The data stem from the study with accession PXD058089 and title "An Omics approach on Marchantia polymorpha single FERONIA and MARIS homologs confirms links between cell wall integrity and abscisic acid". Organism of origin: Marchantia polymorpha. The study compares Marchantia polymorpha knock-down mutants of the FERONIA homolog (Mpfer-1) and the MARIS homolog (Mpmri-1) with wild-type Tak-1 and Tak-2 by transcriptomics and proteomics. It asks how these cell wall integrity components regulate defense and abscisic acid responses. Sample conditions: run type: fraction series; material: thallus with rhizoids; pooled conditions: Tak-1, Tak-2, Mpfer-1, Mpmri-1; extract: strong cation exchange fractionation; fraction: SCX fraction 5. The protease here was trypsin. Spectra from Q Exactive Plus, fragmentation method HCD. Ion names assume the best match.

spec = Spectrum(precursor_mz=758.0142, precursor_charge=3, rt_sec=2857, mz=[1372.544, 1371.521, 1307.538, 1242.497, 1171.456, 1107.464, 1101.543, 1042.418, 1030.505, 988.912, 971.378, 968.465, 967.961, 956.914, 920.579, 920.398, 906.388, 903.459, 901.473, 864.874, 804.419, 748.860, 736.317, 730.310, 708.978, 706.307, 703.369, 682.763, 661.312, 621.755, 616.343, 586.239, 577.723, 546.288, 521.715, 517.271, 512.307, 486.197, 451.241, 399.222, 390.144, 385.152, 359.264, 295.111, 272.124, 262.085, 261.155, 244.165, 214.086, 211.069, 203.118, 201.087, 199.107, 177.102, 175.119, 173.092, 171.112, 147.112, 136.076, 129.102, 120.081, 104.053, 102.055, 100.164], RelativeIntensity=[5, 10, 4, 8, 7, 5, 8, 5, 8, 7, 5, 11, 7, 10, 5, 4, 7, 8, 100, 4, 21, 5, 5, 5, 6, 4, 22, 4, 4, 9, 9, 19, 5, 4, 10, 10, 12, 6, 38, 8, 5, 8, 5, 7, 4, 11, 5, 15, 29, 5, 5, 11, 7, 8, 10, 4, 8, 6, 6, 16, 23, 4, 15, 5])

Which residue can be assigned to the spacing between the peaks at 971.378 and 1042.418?
Gap 71.040: alanine (A), residue mass 71.037.

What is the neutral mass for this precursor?
2271.021 Da, where the mass equals 3 times (m/z − 1.00728).

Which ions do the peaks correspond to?
E immonium = 102.055, M immonium = 104.053, internal-PT-CO = 171.112, internal-EA-CO = 173.092, y1 = 175.119, internal-PT = 199.107, internal-EA = 201.087, b2 = 262.085, internal-AEA = 272.124, b4 = 390.144, y8++ = 451.241, b9++ = 486.197, y4 = 517.271, b10++ = 521.715, b11-NH3++ = 577.723, b11++ = 586.239, y5 = 616.343, b12++ = 621.755, y6 = 703.369, y7 = 804.419, y8 = 901.473, y18-H2O++ = 968.465, b9 = 971.378, y9 = 1030.505, b10 = 1042.418, y10 = 1101.543, b11-CH4SO = 1107.464, b11 = 1171.456, b12 = 1242.497, b13-CH4SO = 1307.538, b13 = 1371.521

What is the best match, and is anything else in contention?
M(ox)NGALDHSEAEAEPTSVNVER (90%)

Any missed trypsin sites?
Missed sites: 0.